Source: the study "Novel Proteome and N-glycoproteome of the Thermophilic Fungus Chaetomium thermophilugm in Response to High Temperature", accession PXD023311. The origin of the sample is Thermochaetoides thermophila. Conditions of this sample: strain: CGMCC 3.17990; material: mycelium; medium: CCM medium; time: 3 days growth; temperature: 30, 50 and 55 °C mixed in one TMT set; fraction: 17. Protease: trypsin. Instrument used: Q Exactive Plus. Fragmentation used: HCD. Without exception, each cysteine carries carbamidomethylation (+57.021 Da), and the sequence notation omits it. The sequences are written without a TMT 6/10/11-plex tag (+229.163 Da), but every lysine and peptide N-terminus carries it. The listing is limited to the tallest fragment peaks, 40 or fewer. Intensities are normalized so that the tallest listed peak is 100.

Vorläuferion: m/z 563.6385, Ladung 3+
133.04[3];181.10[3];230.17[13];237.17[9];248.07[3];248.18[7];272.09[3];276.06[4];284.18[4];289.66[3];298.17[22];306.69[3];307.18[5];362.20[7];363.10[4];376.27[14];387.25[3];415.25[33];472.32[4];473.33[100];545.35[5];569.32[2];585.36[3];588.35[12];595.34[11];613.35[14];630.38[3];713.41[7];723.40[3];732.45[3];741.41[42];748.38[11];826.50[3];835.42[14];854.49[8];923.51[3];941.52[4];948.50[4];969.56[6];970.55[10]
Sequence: GQPTQLSCDPK, 99%
Error: -1.9 ppm | Explained intensity: 78% | Bond coverage: 8 of 10 | From protein: Putative actin cortical patch component protein (CTHT_0046070, G0S9J1) | Residues: 18-28 | Measured neutral mass: 1687.894 Da | Order taken from the database: G1-Q2, P3-T4
Ions assigned:
  473.33 y2+
  741.41 b5+
  415.25 b2+
  835.42 y5+
  613.35 b4+
  376.27 y1+
  230.17 tag ion
  588.35 y3+
  595.34 b4-H2O+
  748.38 y4+
  237.17 y2++
  854.49 b6+
  713.41 a5+
  276.06 internal CD
  948.50 y6+
  941.52 b7+
  363.10 internal SCD
  923.51 b7-H2O+
  723.40 b5-H2O+
  133.04 immonium C(cam)
  826.50 a6+
  248.07 internal SC
  387.25 a2+
  585.36 a4+